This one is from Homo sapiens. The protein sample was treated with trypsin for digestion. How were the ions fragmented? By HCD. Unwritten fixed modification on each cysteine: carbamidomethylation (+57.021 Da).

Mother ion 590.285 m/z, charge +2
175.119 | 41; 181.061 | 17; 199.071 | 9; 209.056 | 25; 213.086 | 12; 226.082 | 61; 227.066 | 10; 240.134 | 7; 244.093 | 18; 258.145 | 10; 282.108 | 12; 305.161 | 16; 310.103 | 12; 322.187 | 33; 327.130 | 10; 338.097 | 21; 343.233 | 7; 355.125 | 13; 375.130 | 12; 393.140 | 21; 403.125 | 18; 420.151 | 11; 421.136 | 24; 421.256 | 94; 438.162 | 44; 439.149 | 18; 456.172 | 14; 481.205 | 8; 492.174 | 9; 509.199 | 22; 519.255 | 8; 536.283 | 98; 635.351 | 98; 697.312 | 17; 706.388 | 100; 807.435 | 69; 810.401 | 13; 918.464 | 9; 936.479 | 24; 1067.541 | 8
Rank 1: ENQ[Deamidated]TAVDVFR
Est. probability: 99%
Competing matches: none found
Elemental formula: C50H78N14O19
Calculated monoisotopic mass: 1178.5568 Da
Explained intensity: 66%
Bonds covered: 8 of 9
Measured neutral mass: 1178.555 Da
Order not shown by the fragments: E1-N2
Peak annotations: y6 706.388 | y5 635.351 | y4 536.283 | y3 421.256 | y7 807.435 | b2-H2O 226.082 | y1 175.119 | y2 322.187 | y8 936.479 | b2 244.093 | y2-NH3 305.161 | b4-H2O 456.172 | b3-H2O 355.125 | b2-NH3 227.066 | y8-H2O 918.464 | y4-NH3 519.255